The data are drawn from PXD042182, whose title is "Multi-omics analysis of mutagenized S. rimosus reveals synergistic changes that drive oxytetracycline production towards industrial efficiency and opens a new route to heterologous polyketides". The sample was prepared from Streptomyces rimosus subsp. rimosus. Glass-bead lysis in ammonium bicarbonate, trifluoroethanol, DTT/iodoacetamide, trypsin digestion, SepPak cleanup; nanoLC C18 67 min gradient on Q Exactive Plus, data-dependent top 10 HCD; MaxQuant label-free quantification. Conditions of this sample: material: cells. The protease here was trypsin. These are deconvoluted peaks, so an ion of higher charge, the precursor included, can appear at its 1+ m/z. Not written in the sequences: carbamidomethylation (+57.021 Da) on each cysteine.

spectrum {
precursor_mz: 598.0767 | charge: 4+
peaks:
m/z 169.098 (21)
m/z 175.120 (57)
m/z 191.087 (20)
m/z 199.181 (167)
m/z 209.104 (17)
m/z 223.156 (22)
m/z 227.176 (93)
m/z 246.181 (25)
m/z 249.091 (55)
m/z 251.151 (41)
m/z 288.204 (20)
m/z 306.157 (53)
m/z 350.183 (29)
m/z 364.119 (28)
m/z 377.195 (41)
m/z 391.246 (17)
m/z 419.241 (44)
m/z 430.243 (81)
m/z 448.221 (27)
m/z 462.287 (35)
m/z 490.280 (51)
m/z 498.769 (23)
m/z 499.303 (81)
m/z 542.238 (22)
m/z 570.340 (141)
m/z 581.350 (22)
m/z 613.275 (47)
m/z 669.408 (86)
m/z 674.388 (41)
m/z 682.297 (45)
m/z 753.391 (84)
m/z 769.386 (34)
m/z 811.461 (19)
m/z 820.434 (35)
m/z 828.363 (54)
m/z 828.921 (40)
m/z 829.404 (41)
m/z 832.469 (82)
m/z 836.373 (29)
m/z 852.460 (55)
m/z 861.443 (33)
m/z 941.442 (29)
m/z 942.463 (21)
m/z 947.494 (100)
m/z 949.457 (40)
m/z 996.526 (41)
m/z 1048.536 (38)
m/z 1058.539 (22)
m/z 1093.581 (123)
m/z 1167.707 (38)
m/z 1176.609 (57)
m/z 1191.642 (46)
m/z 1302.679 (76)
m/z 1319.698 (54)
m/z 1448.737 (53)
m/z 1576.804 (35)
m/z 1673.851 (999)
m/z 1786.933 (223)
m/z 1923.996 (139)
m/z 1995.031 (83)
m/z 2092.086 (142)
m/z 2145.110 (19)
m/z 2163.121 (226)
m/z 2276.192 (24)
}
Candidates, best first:
1) LLAPAHLPQEQSQRPGHVPSAR (near certain, 99%)
Calculated monoisotopic mass: 2388.2775 Da; Source protein: Sulfurtransferase (SRIMR7_16605, A0ABY3Z0J4); Protein positions: 175-196; Order taken from the database: S12-V18, P19-A21
Fragment assignments:
* 169.098 = int AP
* 175.120 = y1
* 199.181 = a2
* 209.104 = int AH
* 223.156 = int HL-CO
* 227.176 = b2
* 251.151 = int HL
* 306.157 = int PAH
* 377.195 = int APAH
* 419.241 = int PAHL
* 430.243 = y4
* 828.921 = y15-NH3^2
* 1191.642 = y11
* 1302.679 = y12-NH3
* 1319.698 = y12
* 1448.737 = y13
* 1576.804 = y14
* 1673.851 = y15
* 1786.933 = y16
* 1923.996 = y17
* 1995.031 = y18
* 2092.086 = y19
* 2145.110 = y20-H2O
* 2163.121 = y20
* 2276.192 = y21